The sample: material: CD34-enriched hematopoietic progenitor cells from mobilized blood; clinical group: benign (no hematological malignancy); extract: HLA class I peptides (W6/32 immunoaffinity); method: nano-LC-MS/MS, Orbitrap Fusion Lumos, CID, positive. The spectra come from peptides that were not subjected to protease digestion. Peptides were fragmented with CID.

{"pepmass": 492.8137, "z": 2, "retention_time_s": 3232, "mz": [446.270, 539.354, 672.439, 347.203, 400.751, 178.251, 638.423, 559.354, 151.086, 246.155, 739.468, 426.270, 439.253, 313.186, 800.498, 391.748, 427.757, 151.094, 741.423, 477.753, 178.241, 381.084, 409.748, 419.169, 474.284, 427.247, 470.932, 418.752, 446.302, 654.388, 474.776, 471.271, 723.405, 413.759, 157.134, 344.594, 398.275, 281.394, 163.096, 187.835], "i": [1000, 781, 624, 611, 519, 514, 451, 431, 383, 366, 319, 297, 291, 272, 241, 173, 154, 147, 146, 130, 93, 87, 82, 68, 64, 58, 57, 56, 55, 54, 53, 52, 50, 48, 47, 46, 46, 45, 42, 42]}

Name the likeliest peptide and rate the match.
1. ALQLIVTAR 0.99

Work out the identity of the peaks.
246.155 = y2+, 347.203 = y3+, 446.270 = y4+, 559.354 = y5+, 672.439 = y6+, 800.498 = y7+, 400.751 = y7++, 313.186 = b3+, 426.270 = b4+, 539.354 = b5+, 638.423 = b6+, 739.468 = b7+, 391.748 = y7-H2O++, 157.134 = a2+, 398.275 = a4+